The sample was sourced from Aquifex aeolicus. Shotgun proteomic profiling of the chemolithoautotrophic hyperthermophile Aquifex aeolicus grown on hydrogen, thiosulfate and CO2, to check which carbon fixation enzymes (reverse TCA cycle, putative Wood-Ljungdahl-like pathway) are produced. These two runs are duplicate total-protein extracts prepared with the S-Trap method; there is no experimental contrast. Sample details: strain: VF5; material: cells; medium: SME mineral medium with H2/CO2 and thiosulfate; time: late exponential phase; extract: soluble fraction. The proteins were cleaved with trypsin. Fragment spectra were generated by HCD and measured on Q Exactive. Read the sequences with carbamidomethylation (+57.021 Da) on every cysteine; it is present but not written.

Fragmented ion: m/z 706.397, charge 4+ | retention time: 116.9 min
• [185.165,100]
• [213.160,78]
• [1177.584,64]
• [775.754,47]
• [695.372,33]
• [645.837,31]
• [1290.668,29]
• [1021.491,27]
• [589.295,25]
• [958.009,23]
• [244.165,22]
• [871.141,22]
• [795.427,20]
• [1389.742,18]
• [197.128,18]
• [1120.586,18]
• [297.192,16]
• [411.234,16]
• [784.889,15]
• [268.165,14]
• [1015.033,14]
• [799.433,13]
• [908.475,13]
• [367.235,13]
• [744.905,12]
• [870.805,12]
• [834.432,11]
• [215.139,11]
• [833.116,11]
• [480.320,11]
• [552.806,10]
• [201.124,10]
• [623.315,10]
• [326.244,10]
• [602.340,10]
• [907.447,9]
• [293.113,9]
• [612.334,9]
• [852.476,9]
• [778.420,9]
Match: VIITAPAKNPDITVVLGVNEEKYNPK 99%
PTMs: none
Chemical formula: C128H212N32O39
Explained intensity: 84%
Protein: Glyceraldehyde-3-phosphate dehydrogenase (gap, O67161)
Marked peaks: [(185.165, "a2"), (197.128, "int IT-18"), (201.124, "int TV"), (213.160, "b2"), (215.139, "int IT"), (244.165, "y2"), (297.192, "int PAK"), (326.244, "b3"), (411.234, "int PAKN"), (480.320, "b5-18"), (589.295, "y10(2+)"), (623.315, "int PAKNPD"), (645.837, "y11(2+)"), (695.372, "y12(2+)"), (744.905, "y13(2+)"), (775.754, "y21(3+)"), (795.427, "y14(2+)"), (799.433, "y22(3+)"), (833.116, "y23(3+)"), (870.805, "y24(3+)"), (871.141, "y24(3+)+i"), (907.447, "y7"), (958.009, "y17(2+)"), (1015.033, "y18(2+)"), (1021.491, "y8"), (1177.584, "y10"), (1290.668, "y11"), (1389.742, "y12")]